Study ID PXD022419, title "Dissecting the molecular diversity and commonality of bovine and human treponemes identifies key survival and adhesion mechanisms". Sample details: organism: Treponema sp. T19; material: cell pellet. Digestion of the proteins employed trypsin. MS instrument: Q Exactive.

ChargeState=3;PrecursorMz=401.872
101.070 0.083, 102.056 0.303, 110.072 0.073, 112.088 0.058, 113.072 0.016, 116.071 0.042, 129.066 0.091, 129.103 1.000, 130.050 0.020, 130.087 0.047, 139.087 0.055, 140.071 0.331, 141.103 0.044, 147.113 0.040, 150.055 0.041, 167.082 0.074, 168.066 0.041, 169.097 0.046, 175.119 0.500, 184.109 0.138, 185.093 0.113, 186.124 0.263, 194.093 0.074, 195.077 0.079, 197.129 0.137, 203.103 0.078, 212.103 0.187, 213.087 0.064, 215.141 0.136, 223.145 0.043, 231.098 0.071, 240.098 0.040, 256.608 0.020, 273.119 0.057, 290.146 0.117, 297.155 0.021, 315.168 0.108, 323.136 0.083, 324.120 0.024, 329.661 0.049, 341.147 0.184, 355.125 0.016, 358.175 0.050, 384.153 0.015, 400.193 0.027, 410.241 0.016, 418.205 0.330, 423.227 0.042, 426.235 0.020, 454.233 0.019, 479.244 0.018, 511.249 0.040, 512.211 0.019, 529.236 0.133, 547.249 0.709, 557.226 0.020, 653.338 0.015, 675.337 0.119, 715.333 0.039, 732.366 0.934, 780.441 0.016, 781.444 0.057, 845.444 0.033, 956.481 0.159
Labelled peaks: 175.119 y1 +R, 290.146 y2 +D, 418.205 y3 +Q, 547.249 y4 +E, 675.337 y5 +K, 732.366 y6 +G, 845.444 y7 +I, 423.227 y7 2+, 273.119 y2-NH3, 400.193 y3-H2O, 529.236 y4-H2O, 329.661 y5-NH3 2+, 715.333 y6-NH3, 358.175 y6-NH3 2+, 956.481 y8-H2O, 212.103 b2-H2O, 213.087 b2-NH3, 341.147 b3-H2O, 454.233 b4-H2O, 511.249 b5-H2O, 101.070 a1, 186.124 int(GK), 203.103 int(TE-CO), 231.098 int(TE), 297.155 int(GKE-H2O), 315.168 int(GKE), 102.056 imm. E, 112.088 imm. R-NH3
First choice: QTEIGKEQDR [secure, 99%]
Modified residues: none
Elemental formula: C48H82N16O20
Bonds covered: 7 of 9
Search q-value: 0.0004
Neutral mass: 1202.594 Da